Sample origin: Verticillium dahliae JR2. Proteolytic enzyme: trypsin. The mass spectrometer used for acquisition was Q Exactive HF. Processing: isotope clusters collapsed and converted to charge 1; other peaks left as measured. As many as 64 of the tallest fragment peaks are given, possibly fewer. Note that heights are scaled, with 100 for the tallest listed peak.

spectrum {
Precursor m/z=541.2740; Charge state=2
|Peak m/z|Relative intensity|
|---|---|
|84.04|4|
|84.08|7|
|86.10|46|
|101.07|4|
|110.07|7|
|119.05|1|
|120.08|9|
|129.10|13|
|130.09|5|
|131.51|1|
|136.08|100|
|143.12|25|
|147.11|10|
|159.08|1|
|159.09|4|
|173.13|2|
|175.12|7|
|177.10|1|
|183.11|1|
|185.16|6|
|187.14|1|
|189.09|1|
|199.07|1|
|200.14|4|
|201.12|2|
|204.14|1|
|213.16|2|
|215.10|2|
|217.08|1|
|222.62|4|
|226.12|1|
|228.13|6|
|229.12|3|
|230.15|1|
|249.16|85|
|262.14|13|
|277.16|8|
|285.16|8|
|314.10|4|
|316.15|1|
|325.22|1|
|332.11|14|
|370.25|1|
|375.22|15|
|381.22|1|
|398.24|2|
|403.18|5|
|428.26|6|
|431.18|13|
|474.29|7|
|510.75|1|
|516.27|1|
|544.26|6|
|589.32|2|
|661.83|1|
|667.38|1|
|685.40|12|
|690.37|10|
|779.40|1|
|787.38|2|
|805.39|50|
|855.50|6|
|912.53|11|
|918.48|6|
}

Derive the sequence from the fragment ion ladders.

Precursor: m/z 541.2740; charge: 2+; neutral mass: 1080.533 Da.

y series, reading in from the C-terminus, initial value water plus a proton (19.018):
y1 147.11: +128.09 = K
y2 262.14: +115.03 = D
y3 375.22: +113.08 = L/I
y4 474.29: +99.07 = V
y5 589.32: +115.03 = D
y6 690.37: +101.05 = T
y7 805.39: +115.02 = D
y8 918.48: +113.09 = L/I
Step from the final y ion to the whole peptide (MH+): 163.06 = Y

YIDTDVLDK, calculated mass 1080.534 Da, is the peptide that was matched. Telling L from I takes more than these masses.

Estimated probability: 99%
Fragment assignments:
m/z 84.08: immonium K-NH3
m/z 86.10: immonium L/I
m/z 129.10: y1-H2O
m/z 130.09: y1-NH3
m/z 136.08: immonium Y
m/z 147.11: y1
m/z 185.16: int. VL-CO
m/z 189.09: int. DT-CO
m/z 199.07: int. DT-H2O
m/z 201.12: int. ID-CO
m/z 213.16: int. VL
m/z 215.10: int. DV
m/z 217.08: int. DT
m/z 229.12: int. ID
m/z 249.16: a2
m/z 262.14: y2
m/z 277.16: b2
m/z 314.10: int. DTD-H2O
m/z 316.15: int. TDV
m/z 332.11: int. DTD
m/z 375.22: y3
m/z 431.18: int. DTDV
m/z 474.29: y4
m/z 589.32: y5
m/z 690.37: y6
m/z 787.38: y7-H2O
m/z 805.39: y7
m/z 918.48: y8